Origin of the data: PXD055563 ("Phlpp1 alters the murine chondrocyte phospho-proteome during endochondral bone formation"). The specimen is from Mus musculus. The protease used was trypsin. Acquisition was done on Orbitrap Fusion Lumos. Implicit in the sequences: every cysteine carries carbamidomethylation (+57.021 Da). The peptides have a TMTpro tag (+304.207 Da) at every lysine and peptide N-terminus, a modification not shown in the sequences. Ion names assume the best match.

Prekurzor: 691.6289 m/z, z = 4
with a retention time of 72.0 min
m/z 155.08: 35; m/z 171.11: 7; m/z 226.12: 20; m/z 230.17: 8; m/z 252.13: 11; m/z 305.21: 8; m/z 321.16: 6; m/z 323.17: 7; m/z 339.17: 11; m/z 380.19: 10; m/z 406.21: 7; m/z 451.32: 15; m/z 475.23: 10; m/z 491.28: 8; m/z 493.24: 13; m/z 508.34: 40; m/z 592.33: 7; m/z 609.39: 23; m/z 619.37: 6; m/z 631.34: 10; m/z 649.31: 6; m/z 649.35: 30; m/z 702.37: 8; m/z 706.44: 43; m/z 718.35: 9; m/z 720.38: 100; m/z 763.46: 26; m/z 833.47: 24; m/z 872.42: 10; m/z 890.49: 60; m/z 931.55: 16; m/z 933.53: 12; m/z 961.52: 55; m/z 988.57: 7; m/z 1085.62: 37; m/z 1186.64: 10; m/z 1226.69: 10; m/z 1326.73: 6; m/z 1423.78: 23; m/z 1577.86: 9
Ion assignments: 451.32 [y1]; 508.34 [y2]; 609.39 [y3]; 706.44 [y4]; 763.46 [y5]; 931.55 [y7]; 988.57 [y8]; 1085.62 [y9]; 1326.73 [y12]; 1423.78 [y13]; 1577.86 [y15]; 491.28 [b2]; 592.33 [b3]; 649.35 [b4]; 720.38 [b5]; 833.47 [b6]; 890.49 [b7]; 961.52 [b8]; 1186.64 [b11]; 631.34 [b4-H2O]; 702.37 [b5-H2O]; 933.53 [a8]; 155.08 [int(PG)]; 171.11 [int(LG)]; 226.12 [int(GAP)]; 252.13 [int(PGP)]; 323.17 [int(PGAP)]; 339.17 [int(PPGS)]; 380.19 [int(PGAPG)]; 406.21 [int(PGPPG)]; 493.24 [int(PGPPGS)]; 305.21 [cleaved tag]
Putative peptide: GETGALGAPGAPGPPGSPGPAGPTGK (confidence 99%)
PTMs: only the fixed ones | Calculated monoisotopic mass: 2762.4848 Da | Error: +0.6 ppm | Backbone bonds with an ion: 18 of 25 | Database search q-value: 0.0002 | Protein: Collagen alpha-1(II) chain (Col2a1, P28481) | Order taken from the database: G1-E2, P9-A11, P12-G13, P15-S17, P20-A21